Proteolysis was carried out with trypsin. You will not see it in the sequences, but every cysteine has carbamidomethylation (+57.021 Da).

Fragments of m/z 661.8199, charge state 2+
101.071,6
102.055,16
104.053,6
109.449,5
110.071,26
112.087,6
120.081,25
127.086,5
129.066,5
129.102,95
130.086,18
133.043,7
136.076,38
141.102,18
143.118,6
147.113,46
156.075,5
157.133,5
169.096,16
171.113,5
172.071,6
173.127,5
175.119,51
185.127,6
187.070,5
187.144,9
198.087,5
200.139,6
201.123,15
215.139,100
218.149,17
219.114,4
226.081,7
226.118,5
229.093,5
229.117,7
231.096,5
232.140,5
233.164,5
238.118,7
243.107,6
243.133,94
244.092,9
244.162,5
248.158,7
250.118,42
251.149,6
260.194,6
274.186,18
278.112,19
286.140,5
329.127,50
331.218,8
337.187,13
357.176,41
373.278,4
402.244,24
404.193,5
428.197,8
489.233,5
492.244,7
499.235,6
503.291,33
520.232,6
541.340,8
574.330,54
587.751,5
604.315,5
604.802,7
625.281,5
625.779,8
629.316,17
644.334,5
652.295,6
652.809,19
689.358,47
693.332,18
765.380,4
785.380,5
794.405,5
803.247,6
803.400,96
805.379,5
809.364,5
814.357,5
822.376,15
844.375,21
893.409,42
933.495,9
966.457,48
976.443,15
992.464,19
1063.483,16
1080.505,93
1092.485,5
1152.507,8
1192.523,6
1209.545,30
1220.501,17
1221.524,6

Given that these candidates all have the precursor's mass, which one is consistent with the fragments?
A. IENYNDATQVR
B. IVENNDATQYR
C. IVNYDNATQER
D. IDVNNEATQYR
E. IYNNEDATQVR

Chosen: A (IENYNDATQVR). Matched b and y ion counts: 13 for A, 2 for B, 3 for C, 3 for D and 7 for E.

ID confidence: confident, 99%
Assigned peaks: [(101.071, "imm. Q"), (102.055, "imm. E"), (112.087, "imm. R-NH3"), (136.076, "imm. Y"), (175.119, "y1"), (187.070, "int. DA"), (215.139, "a2"), (226.081, "int. EN-H2O"), (243.133, "b2"), (244.092, "int. EN"), (250.118, "int. NY-CO"), (274.186, "y2"), (278.112, "int. NY"), (357.176, "b3"), (402.244, "y3"), (492.244, "a4"), (503.291, "y4"), (520.232, "b4"), (574.330, "y5"), (652.809, "precursor-H2O++"), (689.358, "y6"), (785.380, "y7-H2O"), (803.400, "y7"), (966.457, "y8"), (1063.483, "y9-NH3"), (1080.505, "y9"), (1192.523, "y10-NH3"), (1209.545, "y10")]